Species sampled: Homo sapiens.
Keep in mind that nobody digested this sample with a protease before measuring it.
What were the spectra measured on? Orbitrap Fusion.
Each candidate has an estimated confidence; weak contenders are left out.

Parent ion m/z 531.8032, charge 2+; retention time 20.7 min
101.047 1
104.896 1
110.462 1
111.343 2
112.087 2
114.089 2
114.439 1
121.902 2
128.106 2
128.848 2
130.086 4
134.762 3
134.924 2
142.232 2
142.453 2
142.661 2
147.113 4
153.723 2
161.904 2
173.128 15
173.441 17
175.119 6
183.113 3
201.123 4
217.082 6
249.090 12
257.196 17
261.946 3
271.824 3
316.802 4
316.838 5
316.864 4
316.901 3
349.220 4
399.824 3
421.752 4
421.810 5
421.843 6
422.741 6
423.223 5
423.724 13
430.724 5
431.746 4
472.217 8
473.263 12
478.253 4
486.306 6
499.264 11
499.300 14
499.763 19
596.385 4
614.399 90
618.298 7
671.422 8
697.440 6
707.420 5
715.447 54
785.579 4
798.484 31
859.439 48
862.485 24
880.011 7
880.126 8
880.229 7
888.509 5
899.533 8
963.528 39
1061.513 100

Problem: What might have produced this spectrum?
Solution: VTM[+15.9949]TPTRLK
Estimated confidence: firm

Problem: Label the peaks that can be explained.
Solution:
y1 +K: 147.11
y5: 614.40
y6 +T: 715.45
y7 +M[+15.9949]: 862.49
y7++: 431.75
y8 +T: 963.53
b2 +VT: 201.12
y1-NH3: 130.09
y5-H2O: 596.39
y6-H2O: 697.44
y6-H2O++: 349.22
y7-CH4SO: 798.48
y7-H2O++: 422.74
y8-CH4SO: 899.53
y8-H2O++: 473.26
b2-H2O: 183.11
a2: 173.13
immonium R-NH3: 112.09